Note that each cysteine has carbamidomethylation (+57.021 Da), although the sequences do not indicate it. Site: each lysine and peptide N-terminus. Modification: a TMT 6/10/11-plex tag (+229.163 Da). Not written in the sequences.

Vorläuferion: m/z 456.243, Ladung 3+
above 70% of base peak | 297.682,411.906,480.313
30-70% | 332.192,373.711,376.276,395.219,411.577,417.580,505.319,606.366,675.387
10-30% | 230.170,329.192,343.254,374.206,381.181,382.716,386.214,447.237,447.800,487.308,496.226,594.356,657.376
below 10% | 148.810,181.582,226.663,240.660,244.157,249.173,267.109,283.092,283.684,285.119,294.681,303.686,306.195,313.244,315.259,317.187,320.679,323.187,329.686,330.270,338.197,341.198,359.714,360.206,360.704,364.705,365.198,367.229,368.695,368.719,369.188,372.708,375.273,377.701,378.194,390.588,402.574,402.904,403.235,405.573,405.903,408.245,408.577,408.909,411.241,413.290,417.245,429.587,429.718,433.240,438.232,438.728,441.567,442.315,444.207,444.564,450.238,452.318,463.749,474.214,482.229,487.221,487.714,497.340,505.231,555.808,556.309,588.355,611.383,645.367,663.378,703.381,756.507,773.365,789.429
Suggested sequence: IHNS(+79.97)TEK, near certain
PTMs: phosphorylation on S4 | Elemental formula: C50[13C]8H98N13[15N]2O20P | Monoisotopic mass: 1365.7059 Da | Share of listed intensity explained: 55% | Bond coverage: 6 of 6 | Residues the ladder does not order: none
Peak identities:
376.276: y1 +K
505.319: y2 +E
606.366: y3 +T
303.686: y3(2+)
773.365: y4 +S(+79.97)
444.207: y5(2+) +N
343.254: b1 +I
480.313: b2 +H
240.660: b2(2+)
594.356: b3 +N
297.682: b3(2+)
381.181: b4(2+) +S(+79.97)
496.226: b6(2+) +TE
487.308: y2-18
244.157: y2-18(2+)
588.355: y3-18
294.681: y3-18(2+)
675.387: y4-98
338.197: y4-98(2+)
789.429: y5-98
395.219: y5-98(2+)
463.749: y6-98(2+)
663.378: b4-98
332.192: b4-98(2+)
382.716: b5-98(2+)
447.237: b6-98(2+)
487.221: b6-18(2+)
487.714: b6-17(2+)
315.259: a1
452.318: a2
450.238: precursor-18(3+)
230.170: cleaved tag

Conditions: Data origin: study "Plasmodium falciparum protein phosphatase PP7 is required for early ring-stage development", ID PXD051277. Species of origin: Plasmodium falciparum 3D7. Saponin-lysed schizont pellets, urea lysis, LysC/trypsin digestion, TMT10plex labelling and pooling, SMOAC (TiO2 then Fe-NTA) phosphopeptide enrichment, basic reversed-phase fractionation; Orbitrap Eclipse with HCD MS2 or SPS-MS3 acquisition. Sample conditions: strain: 3D7 DiCre PP7-HA:loxP; material: schizonts (saponin-lysed parasite pellet); medium: RPMI 1640 with Albumax II in human erythrocytes; extract: SMOAC phosphopeptide enrichment, basic reversed-phase fractionation; tmt channels: vehicle (DMSO) vs rapamycin-induced PP7 disruption, 5 each; fraction: fraction 4. The peptides come from proteins digested with trypsin. How were the spectra acquired? On Orbitrap Eclipse, using CID.